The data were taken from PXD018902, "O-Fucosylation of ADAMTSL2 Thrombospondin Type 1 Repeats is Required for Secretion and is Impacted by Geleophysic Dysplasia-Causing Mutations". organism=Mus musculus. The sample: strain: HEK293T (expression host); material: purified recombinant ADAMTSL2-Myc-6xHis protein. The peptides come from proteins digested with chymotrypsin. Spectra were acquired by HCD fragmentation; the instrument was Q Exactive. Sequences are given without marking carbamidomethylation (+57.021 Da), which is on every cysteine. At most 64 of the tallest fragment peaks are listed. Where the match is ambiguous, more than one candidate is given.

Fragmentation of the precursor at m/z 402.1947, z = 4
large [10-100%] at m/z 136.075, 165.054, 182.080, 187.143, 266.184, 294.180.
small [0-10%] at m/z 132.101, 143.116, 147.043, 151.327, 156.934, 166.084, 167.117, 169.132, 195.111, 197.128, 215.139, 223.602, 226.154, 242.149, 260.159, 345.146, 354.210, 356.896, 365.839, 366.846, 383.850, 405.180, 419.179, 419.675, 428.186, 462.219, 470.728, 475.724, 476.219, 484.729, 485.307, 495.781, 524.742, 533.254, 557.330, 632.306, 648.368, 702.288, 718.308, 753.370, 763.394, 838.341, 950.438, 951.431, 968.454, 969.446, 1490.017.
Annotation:
136.075  immonium Y
167.117  int(PP-CO)
169.132  int(PV-CO)
182.080  y1
195.111  int(PP)
197.128  int(PV)
294.180  int(PPV)
345.146  y2
419.179  b7-H2O^2
419.675  b7-NH3^2
428.186  b7^2
475.724  b8-H2O^2
476.219  b8-NH3^2
484.729  b8^2
524.742  b9-NH3^2
533.254  b9^2
718.308  b6
838.341  b7-NH3
950.438  b8-H2O
951.431  b8-NH3
968.454  b8
Leading candidate: QSPHMHHLPPVYY
Confidence in the match: secure
Mods: none
Calculated monoisotopic mass: 1604.7558 Da
Error: -3.8 ppm
Explained intensity: 65%
Bonds covered: 6 of 12
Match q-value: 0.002
Measured neutral mass: 1604.750 Da